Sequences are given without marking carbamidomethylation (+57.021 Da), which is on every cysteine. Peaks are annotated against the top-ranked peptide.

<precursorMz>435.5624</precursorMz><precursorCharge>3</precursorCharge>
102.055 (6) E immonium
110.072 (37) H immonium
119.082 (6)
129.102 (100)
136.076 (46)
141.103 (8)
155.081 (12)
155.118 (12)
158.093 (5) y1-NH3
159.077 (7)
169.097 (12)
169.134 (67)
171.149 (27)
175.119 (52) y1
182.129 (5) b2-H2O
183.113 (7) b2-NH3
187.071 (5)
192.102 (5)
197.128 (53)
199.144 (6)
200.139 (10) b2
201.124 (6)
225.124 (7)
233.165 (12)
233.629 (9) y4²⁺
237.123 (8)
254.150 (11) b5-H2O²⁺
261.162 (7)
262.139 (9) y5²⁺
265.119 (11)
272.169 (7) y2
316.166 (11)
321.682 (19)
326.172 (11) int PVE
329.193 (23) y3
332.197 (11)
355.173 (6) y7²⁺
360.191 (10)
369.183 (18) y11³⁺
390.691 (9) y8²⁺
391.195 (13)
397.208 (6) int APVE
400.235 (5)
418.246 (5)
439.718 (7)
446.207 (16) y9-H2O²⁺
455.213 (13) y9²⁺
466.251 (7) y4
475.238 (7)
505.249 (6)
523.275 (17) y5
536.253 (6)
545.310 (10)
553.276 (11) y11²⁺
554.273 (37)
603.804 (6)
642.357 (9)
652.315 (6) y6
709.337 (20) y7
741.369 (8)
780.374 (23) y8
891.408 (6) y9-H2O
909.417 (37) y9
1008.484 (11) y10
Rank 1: KAPVEAGEGHGPR
Match confidence: very high, 99%
PTMs: none; Calculated monoisotopic mass: 1303.6633 Da; Precursor error: +1.6 ppm; Matched intensity: 40%; Backbone bonds with an ion: 11 of 12; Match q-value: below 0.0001; Taxon: Chlamydomonas reinhardtii; Stretches of unproven order: K1-A2

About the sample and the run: Sample species: Chlamydomonas reinhardtii. Sample details: strain: 21gr (CC-1690, mt+); genotype: wild type; material: cilia. The proteins were cleaved with trypsin. Peptides were fragmented with HCD and the spectra were recorded on Q Exactive HF.